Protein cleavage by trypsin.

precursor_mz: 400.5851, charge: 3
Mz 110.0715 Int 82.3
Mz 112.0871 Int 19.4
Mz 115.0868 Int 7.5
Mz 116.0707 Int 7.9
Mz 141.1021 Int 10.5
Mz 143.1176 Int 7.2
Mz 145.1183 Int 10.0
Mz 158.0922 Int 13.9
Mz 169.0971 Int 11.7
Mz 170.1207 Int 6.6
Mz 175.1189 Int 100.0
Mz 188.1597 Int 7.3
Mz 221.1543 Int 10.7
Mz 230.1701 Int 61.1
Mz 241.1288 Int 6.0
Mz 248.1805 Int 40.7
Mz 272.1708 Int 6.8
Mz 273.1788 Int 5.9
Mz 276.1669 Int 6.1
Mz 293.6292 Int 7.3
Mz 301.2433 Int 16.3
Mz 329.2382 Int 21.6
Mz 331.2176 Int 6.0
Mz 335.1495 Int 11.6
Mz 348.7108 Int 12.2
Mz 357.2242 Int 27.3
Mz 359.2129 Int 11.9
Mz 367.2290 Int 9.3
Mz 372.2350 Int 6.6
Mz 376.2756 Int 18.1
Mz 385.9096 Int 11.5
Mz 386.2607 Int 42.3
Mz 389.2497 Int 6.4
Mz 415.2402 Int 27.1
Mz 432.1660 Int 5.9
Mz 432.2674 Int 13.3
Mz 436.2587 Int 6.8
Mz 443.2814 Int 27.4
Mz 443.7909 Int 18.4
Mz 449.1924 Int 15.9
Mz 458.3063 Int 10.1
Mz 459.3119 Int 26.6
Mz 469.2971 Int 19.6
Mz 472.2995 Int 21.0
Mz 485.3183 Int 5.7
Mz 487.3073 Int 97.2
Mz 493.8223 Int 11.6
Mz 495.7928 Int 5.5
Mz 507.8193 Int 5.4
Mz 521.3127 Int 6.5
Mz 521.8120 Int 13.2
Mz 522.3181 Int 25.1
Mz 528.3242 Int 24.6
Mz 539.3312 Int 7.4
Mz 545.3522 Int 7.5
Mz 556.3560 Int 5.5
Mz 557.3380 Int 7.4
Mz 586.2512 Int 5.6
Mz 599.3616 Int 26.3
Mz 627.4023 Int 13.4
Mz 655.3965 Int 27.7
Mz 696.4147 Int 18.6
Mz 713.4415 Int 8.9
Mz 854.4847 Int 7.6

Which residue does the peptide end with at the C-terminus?
Arginine, written R.

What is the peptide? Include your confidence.
  [+229.1629]-VGTPAITRR - 99%

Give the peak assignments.
ion	m/z
R-NH3 immonium	112.0871
int PA-CO	141.1021
y1-NH3	158.0922
int PA	169.0971
y1	175.1189
tag ion	230.1701
y4^2+	273.1788
a1	301.2433
b1	329.2382
y2	331.2176
y6-NH3^2+	348.7108
y6^2+	357.2242
b2	386.2607
y3-NH3	415.2402
y3	432.2674
y8^2+	436.2587
a3	459.3119
b3-H2O	469.2971
b3	487.3073
y4-NH3	528.3242
int PAITR	539.3312
y4	545.3522
y5-NH3	599.3616
a5	627.4023
b5	655.3965
y6-NH3	696.4147
y6	713.4415
y8-NH3	854.4847

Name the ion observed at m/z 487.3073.
The m/z 487.3073 peak is b3, meaning the first 3 residues (VGT), charge 1+.

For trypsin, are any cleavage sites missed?
1, namely after R8.

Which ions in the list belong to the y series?
y1, y2, y3, y4, y6 and y8.